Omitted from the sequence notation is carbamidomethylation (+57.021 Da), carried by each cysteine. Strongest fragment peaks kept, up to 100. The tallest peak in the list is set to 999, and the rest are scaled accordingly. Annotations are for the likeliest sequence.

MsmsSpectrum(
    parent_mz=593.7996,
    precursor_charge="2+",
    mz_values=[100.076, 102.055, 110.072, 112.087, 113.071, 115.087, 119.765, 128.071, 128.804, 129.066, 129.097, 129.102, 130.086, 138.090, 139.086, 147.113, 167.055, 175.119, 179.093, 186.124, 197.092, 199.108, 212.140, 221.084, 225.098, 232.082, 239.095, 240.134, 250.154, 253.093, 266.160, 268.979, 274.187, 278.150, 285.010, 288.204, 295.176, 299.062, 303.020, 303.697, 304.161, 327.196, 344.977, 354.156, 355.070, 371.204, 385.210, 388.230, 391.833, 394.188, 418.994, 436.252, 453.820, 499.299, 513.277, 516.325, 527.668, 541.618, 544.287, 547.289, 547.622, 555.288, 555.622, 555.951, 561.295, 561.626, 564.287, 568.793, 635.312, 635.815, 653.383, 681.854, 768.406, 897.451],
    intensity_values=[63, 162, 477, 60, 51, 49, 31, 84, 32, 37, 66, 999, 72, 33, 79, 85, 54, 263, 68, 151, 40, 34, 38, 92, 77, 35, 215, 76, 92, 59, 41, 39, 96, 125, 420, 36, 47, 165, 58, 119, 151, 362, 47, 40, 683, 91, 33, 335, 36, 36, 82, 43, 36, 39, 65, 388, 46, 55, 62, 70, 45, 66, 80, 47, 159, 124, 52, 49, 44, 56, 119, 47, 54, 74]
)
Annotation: 112.087 [imm R-NH3], 175.119 [y1], 250.154 [y4-NH3^2+], 274.187 [y2], 371.204 [y3-NH3], 388.230 [y3], 499.299 [y4-NH3], 516.325 [y4]
Likeliest peptide: T(+79.97)RFWKNVR [0.99]
Mods: phosphorylation on T1 | Calculated monoisotopic mass: 1185.5808 Da | Error: +3.2 ppm | Precursor neutral mass: 1185.585 Da

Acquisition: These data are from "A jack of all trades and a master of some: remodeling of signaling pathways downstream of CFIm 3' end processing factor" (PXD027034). Species of origin: Homo sapiens. Conditions of this sample: material: cultured cells (cell line). Which instrument? Q Exactive HF.